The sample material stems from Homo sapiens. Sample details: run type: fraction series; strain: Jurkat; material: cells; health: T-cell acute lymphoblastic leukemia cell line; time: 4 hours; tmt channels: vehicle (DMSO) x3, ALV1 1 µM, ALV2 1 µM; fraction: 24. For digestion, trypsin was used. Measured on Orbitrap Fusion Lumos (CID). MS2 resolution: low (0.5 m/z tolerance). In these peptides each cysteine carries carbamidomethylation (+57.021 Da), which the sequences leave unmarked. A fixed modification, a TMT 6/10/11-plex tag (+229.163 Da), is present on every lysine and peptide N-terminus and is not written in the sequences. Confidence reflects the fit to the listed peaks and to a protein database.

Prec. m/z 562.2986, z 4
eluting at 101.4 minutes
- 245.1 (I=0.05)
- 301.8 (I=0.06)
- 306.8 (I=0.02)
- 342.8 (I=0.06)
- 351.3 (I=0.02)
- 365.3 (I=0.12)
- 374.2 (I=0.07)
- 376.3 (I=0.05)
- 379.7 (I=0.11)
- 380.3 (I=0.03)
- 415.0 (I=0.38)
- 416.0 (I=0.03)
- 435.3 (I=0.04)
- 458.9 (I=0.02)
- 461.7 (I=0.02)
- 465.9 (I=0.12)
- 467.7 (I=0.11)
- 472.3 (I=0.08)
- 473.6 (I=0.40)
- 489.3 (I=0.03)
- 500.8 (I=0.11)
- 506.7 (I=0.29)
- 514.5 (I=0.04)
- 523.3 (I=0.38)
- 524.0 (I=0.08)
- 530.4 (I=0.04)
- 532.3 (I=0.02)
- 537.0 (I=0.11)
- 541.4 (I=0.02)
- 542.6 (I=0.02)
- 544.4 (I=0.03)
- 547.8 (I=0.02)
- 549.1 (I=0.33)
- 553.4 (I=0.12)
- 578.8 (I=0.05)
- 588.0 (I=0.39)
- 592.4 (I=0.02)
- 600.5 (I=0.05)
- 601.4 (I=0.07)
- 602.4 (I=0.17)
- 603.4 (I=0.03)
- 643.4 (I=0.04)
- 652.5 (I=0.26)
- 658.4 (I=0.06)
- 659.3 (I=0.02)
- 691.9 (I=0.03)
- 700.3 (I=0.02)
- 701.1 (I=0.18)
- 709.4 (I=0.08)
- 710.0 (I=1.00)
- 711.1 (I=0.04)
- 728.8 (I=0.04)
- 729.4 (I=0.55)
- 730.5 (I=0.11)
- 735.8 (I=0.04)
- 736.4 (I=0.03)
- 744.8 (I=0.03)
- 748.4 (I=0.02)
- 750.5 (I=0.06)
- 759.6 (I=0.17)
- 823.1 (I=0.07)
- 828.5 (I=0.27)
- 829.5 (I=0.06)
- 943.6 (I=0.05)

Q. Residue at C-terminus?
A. The residue is lysine (K).

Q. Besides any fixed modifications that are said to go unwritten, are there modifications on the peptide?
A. Nope.

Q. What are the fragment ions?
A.
y1 +K 376.3
y3 +PE 602.4
y4^2 +R 379.7
y6^2 +TA 465.9
y7^2 +D 523.3
y8^2 +E 588.0
y9^2 +E 652.5
y10^2 +D 710.0
y10^3 473.6
y11^2 +V 759.6
y11^3 506.7
b2 +LE 472.3
b3 +W 658.4
b4 +A 729.4
b4^2 365.3
b5 +V 828.5
b6 +D 943.6
b7^2 +E 537.0
b12^2 823.1
y3 13C 603.4
b3 13C 659.3
b4 13C 730.5

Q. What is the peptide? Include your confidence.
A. {"LEWAVDEEDTARPEK": "firm"}

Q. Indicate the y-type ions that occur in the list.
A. y1, y3, y4, y6, y7, y8, y9, y10 and y11.

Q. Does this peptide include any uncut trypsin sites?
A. Missed cleavages: none.

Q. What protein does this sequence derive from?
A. PH and SEC7 domain-containing protein 4 (PSD4, Q8NDX1), residues 738 to 752.

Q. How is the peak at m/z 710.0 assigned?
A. m/z 710.0 is assigned as y10^2, that is, the last 10 residues (DEEDTARPEK), charge 2+.